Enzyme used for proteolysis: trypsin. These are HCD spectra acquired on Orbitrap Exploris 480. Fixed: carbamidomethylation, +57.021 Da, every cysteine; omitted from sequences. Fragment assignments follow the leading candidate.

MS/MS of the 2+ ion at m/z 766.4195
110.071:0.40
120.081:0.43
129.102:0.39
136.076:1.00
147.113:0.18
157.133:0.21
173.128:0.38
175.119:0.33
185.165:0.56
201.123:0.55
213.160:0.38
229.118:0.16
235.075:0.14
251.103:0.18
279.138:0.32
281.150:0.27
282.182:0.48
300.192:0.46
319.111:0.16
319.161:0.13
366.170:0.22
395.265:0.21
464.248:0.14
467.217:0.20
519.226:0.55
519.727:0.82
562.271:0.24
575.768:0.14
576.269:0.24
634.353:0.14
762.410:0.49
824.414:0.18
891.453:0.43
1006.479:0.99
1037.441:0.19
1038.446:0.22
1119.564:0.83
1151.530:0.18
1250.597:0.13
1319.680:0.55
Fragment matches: y1 +R at 175.119, y4 +TTS at 464.248, y6 +AV at 634.353, y8 +GA at 762.410, y9 +E at 891.453, y10 +D at 1006.479, y11 +I at 1119.564, y13 +SI at 1319.680, b2 +IV at 213.160, b3 +S at 300.192, b3-H2O at 282.182, b4-H2O at 395.265, a2 at 185.165, internal-SI-CO at 173.128, internal-SI at 201.123, internal-ID at 229.118
Candidate peptides:
  IVSIIDEGAAVTTSR (almost certain)
Molecular formula: C65H114N18O24
Explained intensity: 50%
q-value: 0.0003
Stretches of unproven order: I1-V2, G8-A9, A10-V11, T12-S14